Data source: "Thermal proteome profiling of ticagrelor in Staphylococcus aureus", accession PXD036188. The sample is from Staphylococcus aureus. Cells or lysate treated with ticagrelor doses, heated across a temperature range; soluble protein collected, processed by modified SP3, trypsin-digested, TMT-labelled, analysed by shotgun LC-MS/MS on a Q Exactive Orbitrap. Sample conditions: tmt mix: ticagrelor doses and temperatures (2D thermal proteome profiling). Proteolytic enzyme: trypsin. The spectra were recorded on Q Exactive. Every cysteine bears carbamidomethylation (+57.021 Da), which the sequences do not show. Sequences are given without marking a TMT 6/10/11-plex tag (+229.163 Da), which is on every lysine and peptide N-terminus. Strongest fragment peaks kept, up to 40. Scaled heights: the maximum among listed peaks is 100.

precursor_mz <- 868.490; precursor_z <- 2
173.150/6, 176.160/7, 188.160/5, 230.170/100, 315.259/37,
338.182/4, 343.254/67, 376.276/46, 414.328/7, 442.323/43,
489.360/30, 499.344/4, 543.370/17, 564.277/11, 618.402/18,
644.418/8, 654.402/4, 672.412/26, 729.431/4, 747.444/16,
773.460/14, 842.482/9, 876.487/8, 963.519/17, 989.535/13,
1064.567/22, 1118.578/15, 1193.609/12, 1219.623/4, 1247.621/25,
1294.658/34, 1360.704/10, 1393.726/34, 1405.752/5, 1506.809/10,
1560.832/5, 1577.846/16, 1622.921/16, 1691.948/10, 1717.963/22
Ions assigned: y1 +K (376.28), y2 +L (489.36), y3 +E (618.40), y4 +E (747.44), y5 +E (876.49), y6 +S (963.52), y7 +T (1064.57), y8 +E (1193.61), y9 +T (1294.66), y10 +V (1393.73), b1 +I (343.25), b2 +V (442.32), b3 +T (543.37), b4 +E (672.41), b5 +T (773.46), b7 +SE (989.54), b8 +E (1118.58), b9 +E (1247.62), b10 +L (1360.70), y4-H2O (729.43), b4-H2O (654.40), b6-H2O (842.48), a1 (315.26), a2 (414.33), a4 (644.42), a9 (1219.62), tag ion (230.17)
Possible sequences:
1. IVTETSEEELK | 99%
Formula: C70[13C]8H132N14[15N]2O27
Monoisotopic mass: 1734.9657 Da
Intensity explained: 84%
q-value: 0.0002
Neutral mass: 1734.965 Da
Residues the ladder does not order: none